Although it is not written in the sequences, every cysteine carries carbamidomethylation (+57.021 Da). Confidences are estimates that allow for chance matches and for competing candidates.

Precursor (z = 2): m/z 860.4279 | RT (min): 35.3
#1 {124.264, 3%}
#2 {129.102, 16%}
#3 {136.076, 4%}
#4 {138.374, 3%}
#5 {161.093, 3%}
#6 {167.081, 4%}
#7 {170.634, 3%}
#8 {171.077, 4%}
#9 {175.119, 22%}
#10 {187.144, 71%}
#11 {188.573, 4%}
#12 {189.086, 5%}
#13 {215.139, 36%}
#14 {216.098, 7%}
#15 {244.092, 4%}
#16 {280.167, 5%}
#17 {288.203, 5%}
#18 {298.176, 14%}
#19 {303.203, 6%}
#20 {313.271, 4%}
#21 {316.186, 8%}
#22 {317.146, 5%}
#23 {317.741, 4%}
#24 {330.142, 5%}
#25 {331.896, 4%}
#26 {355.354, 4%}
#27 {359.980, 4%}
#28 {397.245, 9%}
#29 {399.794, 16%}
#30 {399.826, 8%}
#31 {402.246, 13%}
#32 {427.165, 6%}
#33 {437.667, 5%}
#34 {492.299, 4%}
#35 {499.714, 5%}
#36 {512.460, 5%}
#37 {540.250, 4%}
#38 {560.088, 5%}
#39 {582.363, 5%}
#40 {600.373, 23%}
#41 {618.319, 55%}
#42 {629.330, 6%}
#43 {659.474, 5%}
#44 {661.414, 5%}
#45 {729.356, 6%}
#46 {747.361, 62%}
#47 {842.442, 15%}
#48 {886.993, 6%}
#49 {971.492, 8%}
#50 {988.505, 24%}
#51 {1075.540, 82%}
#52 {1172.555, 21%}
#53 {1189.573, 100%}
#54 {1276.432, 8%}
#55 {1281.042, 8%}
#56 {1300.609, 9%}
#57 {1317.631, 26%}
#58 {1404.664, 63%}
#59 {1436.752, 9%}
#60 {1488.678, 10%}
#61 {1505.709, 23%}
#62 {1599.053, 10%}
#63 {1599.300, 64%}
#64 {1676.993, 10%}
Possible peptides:
* TLTSQNSQLESENLR (confidence 99%)
PTMs: none; Chemical formula: C69H118N22O29; Share of listed intensity explained: 71%; Cleavages seen: 11 of 14; Precursor neutral mass: 1718.841 Da; Order taken from the database: T1-L2, Q5-N6, Q8-L9
Interpreted peaks: 175.119 y1 +R | 288.203 y2 +L | 402.246 y3 +N | 618.319 y5 +SE | 747.361 y6 +E | 988.505 y8 +QL | 1075.540 y9 +S | 1317.631 y11 +QN | 1404.664 y12 +S | 1505.709 y13 +T | 215.139 b2 +TL | 316.186 b3 +T | 1189.573 b11 | 729.356 y6-H2O | 842.442 y7-H2O | 971.492 y8-NH3 | 1488.678 y13-NH3 | 298.176 b3-H2O | 1172.555 b11-NH3 | 1300.609 b12-H2O | 187.144 a2 | 161.093 internal-TS-CO | 171.077 internal-TS-H2O | 189.086 internal-TS | 216.098 internal-SQ | 244.092 internal-EN | 317.146 internal-TSQ | 330.142 internal-SQN

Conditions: The sample analysed here came from Schistosoma mansoni. Experimental condition: material: esophageal fragment; time: adult, 45 days after mouse infection. The digest was prepared with trypsin.